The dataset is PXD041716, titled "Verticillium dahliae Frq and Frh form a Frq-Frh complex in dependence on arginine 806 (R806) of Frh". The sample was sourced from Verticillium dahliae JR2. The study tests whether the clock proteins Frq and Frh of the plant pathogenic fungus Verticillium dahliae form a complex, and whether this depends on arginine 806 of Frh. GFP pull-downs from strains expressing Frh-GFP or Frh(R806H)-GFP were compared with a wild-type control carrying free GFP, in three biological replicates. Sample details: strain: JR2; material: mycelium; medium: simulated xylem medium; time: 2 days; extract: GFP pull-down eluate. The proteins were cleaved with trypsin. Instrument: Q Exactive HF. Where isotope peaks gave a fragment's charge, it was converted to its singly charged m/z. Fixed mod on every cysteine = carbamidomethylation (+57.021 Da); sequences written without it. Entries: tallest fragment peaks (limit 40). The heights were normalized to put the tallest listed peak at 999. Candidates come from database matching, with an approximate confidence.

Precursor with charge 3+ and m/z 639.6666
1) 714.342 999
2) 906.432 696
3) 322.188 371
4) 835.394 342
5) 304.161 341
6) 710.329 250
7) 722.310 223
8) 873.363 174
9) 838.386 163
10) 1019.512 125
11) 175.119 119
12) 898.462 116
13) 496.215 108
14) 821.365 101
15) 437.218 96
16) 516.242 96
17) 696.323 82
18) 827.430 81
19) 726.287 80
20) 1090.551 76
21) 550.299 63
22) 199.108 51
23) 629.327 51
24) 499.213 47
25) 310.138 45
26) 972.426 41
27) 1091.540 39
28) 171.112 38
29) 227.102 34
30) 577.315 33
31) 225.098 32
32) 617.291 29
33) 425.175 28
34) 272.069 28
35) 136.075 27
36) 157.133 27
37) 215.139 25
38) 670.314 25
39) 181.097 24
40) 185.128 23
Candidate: SHAEAPELALAIPTPDER (90%)
Elemental formula: C83H133N23O29 | Theoretical neutral mass: 1915.9640 Da | Precursor mass error: +7.3 ppm | Cleavages seen: 13 of 17 | Residues whose order the peaks leave open: S1-H2, A3-E4, P6-E7, P15-D16
Peaks accounted for: 157.13 (int(LA-CO)), 171.11 (int(PT-CO)), 175.12 (y1), 181.10 (int(PT-H2O)), 185.13 (int(LA)), 199.11 (int(PT)), 225.10 (b2), 227.10 (int(PE)), 304.16 (y2), 425.18 (b4), 496.22 (b5), 499.21 (y4-NH3), 516.24 (y4), 617.29 (y5), 714.34 (y6), 722.31 (b7), 827.43 (y7), 835.39 (b8), 898.46 (y8), 906.43 (b9), 1019.51 (b10), 1090.55 (b11)